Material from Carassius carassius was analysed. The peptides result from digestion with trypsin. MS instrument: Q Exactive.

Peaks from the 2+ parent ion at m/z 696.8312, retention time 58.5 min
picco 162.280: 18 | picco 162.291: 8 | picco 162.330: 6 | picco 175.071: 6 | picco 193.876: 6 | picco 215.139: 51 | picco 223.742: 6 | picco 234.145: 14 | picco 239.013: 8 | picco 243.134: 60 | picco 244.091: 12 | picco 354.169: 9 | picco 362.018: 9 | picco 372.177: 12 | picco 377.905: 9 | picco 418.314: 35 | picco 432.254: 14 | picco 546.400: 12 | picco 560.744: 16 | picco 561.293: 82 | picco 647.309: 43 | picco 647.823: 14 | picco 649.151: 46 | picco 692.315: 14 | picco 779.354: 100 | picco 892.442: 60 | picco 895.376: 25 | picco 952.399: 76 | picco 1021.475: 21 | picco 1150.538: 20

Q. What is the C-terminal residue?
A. K, lysine.

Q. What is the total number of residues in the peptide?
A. 12 residues long.

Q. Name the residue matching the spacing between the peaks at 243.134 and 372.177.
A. The gap amounts to 129.043; the matching residue is glutamate (E) at residue mass 129.043.

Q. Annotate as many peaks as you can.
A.
mz,ion
215.139,a2
234.145,y2
243.134,b2
354.169,b3-H2O
372.177,b3
561.293,y5
692.315,y6
779.354,y7
892.442,y8
1021.475,y9
1150.538,y10

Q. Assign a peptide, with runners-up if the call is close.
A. LEEEISMPTESK (99%)

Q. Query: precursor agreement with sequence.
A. Theoretical m/z 696.8318; mass error -0.8 ppm.